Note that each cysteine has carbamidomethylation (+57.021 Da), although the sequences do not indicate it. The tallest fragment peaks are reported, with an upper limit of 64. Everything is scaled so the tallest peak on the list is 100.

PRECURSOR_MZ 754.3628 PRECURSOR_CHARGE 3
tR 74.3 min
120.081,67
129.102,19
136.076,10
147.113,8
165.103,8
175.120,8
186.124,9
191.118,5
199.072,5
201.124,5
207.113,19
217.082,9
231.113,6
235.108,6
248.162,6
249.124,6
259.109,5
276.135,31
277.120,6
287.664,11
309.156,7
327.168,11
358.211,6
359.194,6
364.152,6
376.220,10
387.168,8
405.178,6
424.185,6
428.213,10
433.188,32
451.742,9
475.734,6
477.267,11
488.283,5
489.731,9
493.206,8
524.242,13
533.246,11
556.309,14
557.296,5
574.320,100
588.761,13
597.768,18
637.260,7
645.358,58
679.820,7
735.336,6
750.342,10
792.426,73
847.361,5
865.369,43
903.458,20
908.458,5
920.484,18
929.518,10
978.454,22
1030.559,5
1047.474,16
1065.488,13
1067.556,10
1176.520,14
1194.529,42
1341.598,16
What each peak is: 147.113 [y1]; 248.162 [y2]; 376.220 [y3]; 477.267 [y4]; 574.320 [y5]; 287.664 [y5++]; 645.358 [y6]; 792.426 [y7]; 920.484 [y8]; 1067.556 [y9]; 493.206 [b4]; 637.260 [b6]; 750.342 [b7]; 865.369 [b8]; 433.188 [b8++]; 978.454 [b9]; 489.731 [b9++]; 1065.488 [b10]; 533.246 [b10++]; 1194.529 [b11]; 597.768 [b11++]; 1341.598 [b12]; 735.336 [b13++]; 129.102 [y1-H2O]; 358.211 [y3-H2O]; 359.194 [y3-NH3]; 556.309 [y5-H2O]; 557.296 [y5-NH3]; 903.458 [y8-NH3]; 451.742 [y8-H2O++]; 847.361 [b8-H2O]; 424.185 [b8-H2O++]; 1047.474 [b10-H2O]; 524.242 [b10-H2O++]; 1176.520 [b11-H2O]; 588.761 [b11-H2O++]; 199.072 [SE-H2O internal]; 201.124 [SI internal]; 217.082 [SE internal]; 249.124 [EF-CO internal]; 259.109 [EF-H2O internal]; 276.135 [FQ internal]; 277.120 [EF internal]; 309.156 [PTQ-H2O internal]; 327.168 [PTQ internal]; 364.152 [SEF internal]; 387.168 [EFQ-H2O internal]; 405.178 [EFQ internal]; 428.213 [PTQT internal]; 120.081 [F immonium]
Matches:
- PEEHGSIDLSEFQFAPTQTK (high)
Matched intensity: 89%
Protein: Band 4.1-like protein 2 (EPB41L2, O43491)
Location: 350-369
Neutral mass: 2260.067 Da

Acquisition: Derived from Homo sapiens. Fragmentation by HCD.